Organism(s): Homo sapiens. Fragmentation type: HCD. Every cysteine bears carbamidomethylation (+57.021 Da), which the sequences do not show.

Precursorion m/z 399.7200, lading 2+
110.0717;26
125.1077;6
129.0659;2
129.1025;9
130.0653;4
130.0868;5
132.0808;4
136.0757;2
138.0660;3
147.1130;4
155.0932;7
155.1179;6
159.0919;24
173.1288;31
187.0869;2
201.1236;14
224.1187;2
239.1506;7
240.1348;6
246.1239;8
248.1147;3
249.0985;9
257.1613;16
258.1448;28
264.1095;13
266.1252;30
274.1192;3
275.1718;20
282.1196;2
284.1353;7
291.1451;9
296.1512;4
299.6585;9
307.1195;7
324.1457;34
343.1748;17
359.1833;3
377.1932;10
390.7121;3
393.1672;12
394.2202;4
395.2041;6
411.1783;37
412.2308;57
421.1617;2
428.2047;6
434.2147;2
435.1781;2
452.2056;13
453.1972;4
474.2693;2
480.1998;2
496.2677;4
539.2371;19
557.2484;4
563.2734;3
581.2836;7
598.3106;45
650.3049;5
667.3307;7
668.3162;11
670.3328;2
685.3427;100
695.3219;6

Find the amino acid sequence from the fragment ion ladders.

The precursor at m/z 399.7200 with charge 2+ has a neutral mass of 797.425 Da.

Here is the y series, read from the C-terminus and starting from water plus a proton (19.018):
y1 147.1130: +128.0952 = K
y2 275.1718: +128.0588 = Q
y3 412.2308: +137.0590 = H
y4 598.3106: +186.0798 = W
y5 685.3427: +87.0321 = S
Step from the last y ion to MH+: 113.09 = L/I

Answer: the peptide is LSWHQK, with calculated mass 797.418 Da. These steps cannot tell L from I.

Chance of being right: 0.90
Fragment assignments:
  147.11 y1 +K
  275.17 y2 +Q
  412.23 y3 +H
  598.31 y4 +W
  299.66 y4++
  685.34 y5 +S
  343.17 y5++
  201.12 b2 +LS
  129.10 y1-H2O
  130.09 y1-NH3
  257.16 y2-H2O
  258.14 y2-NH3
  394.22 y3-H2O
  395.20 y3-NH3
  581.28 y4-NH3
  291.15 y4-NH3++
  667.33 y5-H2O
  668.32 y5-NH3
  173.13 a2
  390.71 precursor-H2O++
  246.12 SW-CO internal
  266.13 HQ internal
  274.12 SW internal
  296.15 WH-CO internal
  324.15 WH internal
  393.17 SWH-H2O internal
  411.18 SWH internal
  452.21 WHQ internal
  539.24 SWHQ internal
  110.07 immonium H
  159.09 immonium W